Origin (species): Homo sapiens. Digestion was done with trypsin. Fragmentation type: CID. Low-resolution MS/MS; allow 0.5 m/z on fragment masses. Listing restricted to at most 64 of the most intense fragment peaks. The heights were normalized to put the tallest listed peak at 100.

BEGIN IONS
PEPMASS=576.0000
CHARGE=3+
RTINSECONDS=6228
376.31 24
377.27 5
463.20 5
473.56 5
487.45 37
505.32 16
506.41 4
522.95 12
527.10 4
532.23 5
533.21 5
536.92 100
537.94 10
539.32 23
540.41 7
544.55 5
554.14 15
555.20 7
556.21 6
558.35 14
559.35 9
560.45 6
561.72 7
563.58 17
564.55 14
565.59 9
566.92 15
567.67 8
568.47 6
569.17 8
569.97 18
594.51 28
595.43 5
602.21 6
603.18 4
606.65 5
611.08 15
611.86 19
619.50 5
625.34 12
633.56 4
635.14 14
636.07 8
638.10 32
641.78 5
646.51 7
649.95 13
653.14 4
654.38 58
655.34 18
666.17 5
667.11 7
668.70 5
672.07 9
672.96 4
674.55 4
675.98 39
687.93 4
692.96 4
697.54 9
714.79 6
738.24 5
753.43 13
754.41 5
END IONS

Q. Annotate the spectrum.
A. y1 at 376.31; b6^2 at 487.45; b2 at 505.32; b2+i at 506.41; b7^2 at 536.92; y2 at 539.32; y2+i at 540.41; b8^2 at 594.51; y3 at 654.38; y3+i at 655.34; b9^2 at 675.98; y4 at 753.43; y4+i at 754.41

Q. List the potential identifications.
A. FK(tmt)PEELVDYK(tmt)
How sure: 0.98

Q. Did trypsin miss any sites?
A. Zero.

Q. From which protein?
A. Putative nucleoside diphosphate kinase (NME2P1, O60361), residues 119 to 128; it is shared, with other genes numbering 1.

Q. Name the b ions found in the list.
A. b2, b6, b7, b8 and b9.

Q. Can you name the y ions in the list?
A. y1, y2, y3 and y4.